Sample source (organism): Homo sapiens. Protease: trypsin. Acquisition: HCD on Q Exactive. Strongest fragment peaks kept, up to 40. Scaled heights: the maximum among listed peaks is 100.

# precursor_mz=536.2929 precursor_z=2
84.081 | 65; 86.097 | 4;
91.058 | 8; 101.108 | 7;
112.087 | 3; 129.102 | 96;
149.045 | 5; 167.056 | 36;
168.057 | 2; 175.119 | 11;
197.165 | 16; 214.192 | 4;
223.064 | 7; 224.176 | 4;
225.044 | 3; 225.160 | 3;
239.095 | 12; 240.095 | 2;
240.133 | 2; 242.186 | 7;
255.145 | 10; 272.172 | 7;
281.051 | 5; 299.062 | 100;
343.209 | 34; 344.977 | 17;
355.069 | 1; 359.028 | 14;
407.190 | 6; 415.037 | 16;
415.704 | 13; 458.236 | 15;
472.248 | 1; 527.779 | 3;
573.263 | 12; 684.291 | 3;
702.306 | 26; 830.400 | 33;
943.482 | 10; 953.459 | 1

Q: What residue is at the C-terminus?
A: Arginine, symbol R.

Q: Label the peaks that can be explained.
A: {"y1 +R": 175.119, "y2 +P": 272.172, "y3 +A": 343.209, "y4 +D": 458.236, "y5 +D": 573.263, "y6 +E": 702.306, "y7 +K": 830.400, "y7(2+)": 415.704, "y8 +I": 943.482, "y8(2+)": 472.248, "b2 +KI": 242.186, "y2-NH3": 255.145, "y6-H2O": 684.291, "y7-NH3(2+)": 407.190, "b2-H2O": 224.176, "b2-NH3": 225.160, "a1": 101.108, "a2": 214.192, "precursor-NH3(2+)": 527.779, "immonium K-NH3": 84.081, "immonium L/I": 86.097, "immonium R-NH3": 112.087}

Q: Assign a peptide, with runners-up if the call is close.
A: KIKEDDAPR
P(correct): 0.99

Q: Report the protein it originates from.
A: Transcriptional repressor protein YY1 (YY1, P25490), residues 286 to 294.